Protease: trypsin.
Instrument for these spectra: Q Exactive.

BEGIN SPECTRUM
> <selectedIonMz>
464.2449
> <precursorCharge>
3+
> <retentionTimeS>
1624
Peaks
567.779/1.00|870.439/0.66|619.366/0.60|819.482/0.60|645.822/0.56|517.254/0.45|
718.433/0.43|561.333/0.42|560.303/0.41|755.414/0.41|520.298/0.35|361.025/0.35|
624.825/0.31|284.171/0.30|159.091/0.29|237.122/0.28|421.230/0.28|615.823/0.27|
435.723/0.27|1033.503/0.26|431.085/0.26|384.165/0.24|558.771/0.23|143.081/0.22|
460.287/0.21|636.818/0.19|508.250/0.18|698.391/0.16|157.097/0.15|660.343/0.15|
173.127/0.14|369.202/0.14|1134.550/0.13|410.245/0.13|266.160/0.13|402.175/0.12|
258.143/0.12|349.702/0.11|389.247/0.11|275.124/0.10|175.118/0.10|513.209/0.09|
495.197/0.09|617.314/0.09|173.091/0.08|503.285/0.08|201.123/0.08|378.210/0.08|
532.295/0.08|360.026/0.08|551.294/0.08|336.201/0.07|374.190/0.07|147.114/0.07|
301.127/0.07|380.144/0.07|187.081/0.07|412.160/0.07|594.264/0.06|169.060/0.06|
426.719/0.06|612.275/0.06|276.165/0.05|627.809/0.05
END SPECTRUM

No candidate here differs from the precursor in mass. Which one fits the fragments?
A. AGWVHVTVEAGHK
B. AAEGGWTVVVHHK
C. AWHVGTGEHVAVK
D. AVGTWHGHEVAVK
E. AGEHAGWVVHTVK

Which one? B, AAEGGWTVVVHHK. How many b and y ions does each candidate match? 3 for A, 13 for B, 2 for C, 2 for D and 2 for E.

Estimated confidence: 0.99
Annotation: y1 at 147.114; y2 at 284.171; y3 at 421.230; y4 at 520.298; y5 at 619.366; y6 at 718.433; y7 at 819.482; y7^2+ at 410.245; y8^2+ at 503.285; y10^2+ at 560.303; y11^2+ at 624.825; y12^2+ at 660.343; b2 at 143.081; y2-H2O at 266.160; y11-H2O^2+ at 615.823; int(GGW) at 301.127; int(VVH) at 336.201; int(VHH) at 374.190; int(GGWT) at 402.175; imm(W) at 159.091